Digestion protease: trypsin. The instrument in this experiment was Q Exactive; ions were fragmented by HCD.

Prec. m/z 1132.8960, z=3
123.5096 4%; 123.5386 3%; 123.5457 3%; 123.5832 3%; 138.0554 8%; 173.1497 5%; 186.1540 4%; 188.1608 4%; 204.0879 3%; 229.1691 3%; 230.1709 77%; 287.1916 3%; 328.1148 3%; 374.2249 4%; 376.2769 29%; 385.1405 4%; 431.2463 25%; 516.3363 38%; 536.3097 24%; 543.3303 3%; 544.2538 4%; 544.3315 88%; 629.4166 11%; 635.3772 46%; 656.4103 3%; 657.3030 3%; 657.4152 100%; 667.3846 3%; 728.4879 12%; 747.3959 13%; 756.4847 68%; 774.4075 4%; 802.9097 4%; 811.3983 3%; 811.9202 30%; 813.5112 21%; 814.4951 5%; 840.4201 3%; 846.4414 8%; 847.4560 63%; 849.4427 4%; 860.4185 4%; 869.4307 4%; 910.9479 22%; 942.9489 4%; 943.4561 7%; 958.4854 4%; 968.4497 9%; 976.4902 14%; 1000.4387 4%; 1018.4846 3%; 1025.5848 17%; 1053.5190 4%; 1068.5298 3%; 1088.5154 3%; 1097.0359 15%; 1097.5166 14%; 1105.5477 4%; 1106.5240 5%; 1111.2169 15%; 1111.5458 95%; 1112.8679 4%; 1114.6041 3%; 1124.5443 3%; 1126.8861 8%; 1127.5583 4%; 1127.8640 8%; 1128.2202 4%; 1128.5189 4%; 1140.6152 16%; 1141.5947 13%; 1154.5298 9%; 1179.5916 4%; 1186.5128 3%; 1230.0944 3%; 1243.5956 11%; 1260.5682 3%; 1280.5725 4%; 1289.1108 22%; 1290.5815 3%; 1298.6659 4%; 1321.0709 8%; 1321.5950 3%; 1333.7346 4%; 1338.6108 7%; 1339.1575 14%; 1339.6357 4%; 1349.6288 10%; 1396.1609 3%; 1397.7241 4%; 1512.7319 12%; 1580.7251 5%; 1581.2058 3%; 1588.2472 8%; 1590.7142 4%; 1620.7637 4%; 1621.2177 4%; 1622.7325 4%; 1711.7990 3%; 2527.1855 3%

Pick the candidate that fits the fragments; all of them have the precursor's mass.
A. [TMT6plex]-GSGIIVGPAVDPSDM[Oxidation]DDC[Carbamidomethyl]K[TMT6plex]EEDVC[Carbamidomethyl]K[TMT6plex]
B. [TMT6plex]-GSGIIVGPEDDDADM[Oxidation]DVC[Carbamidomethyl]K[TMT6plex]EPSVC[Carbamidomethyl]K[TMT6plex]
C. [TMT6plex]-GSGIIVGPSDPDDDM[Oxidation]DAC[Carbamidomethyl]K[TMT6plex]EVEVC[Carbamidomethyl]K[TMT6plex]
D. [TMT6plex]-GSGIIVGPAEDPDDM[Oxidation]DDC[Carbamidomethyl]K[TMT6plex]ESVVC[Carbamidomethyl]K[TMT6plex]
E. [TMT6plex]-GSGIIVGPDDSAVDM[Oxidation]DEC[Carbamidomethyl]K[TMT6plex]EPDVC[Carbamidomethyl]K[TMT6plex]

Candidate E, [TMT6plex]-GSGIIVGPDDSAVDM[Oxidation]DEC[Carbamidomethyl]K[TMT6plex]EPDVC[Carbamidomethyl]K[TMT6plex].

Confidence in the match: 0.99
Peak identities:
tag ion	230.1709
b1	287.1916
internal PDD	328.1148
b2	374.2249
y1	376.2769
b3	431.2463
a4	516.3363
y2	536.3097
b4	544.3315
a5	629.4166
y3	635.3772
b5	657.4152
y7^2	667.3846
a6	728.4879
y8^2	747.3959
b6	756.4847
y9-H2O^2	802.9097
y9^2	811.9202
b7	813.5112
y5	847.4560
y10-H2O^2	860.4185
y10^2	869.4307
y11-CH4SO^2	910.9479
y11^2	942.9489
y11^2 isotope	943.4561
y6-H2O	958.4854
y6	976.4902
b9	1025.5848
precursor-H2O^3	1126.8861
b10	1140.6152
b12	1298.6659